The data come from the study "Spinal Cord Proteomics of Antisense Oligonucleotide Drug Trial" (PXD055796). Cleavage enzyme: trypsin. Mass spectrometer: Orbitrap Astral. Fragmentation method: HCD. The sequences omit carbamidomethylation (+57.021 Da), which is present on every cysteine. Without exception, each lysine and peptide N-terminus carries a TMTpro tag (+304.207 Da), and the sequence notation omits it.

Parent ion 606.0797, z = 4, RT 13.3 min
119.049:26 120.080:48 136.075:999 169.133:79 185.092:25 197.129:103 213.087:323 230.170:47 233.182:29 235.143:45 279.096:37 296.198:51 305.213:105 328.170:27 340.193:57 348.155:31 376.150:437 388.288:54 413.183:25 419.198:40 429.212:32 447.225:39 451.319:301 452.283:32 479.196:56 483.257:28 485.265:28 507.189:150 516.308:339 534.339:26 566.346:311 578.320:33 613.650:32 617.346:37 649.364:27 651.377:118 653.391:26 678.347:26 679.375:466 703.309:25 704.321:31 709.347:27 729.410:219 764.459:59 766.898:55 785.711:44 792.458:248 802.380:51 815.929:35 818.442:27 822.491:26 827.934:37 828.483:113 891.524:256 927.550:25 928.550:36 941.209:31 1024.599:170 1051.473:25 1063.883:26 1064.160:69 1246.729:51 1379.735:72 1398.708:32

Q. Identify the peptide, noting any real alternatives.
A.
1. PNYIVPDYMPVVYDK (confidence 0.99)

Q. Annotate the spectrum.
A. 136.08 Imm-Y, 169.13 VP-CO internal, 185.09 PD-CO internal, 197.13 VP internal, 213.09 PD internal, 279.10 DY internal, 296.20 PVV internal, 305.21 whole tag, 328.17 MPV internal, 376.15 PDY internal, 451.32 y1+, 507.19 PDYM internal, 516.31 b2+, 566.35 y2+, 578.32 y7++, 651.38 a3+, 679.38 b3+, 703.31 PDYMPV internal, 729.41 y3+, 764.46 a4+, 792.46 b4+, 828.48 y4+, 891.52 b5+, 927.55 y5+, 1024.60 y6+

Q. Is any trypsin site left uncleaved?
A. Missed sites: 0.

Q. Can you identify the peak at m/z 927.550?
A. m/z: 927.550 | Ion: y5+ | Description: the last 5 residues (VVYDK), charge 1+

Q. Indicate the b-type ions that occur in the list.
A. b2, b3, b4 and b5.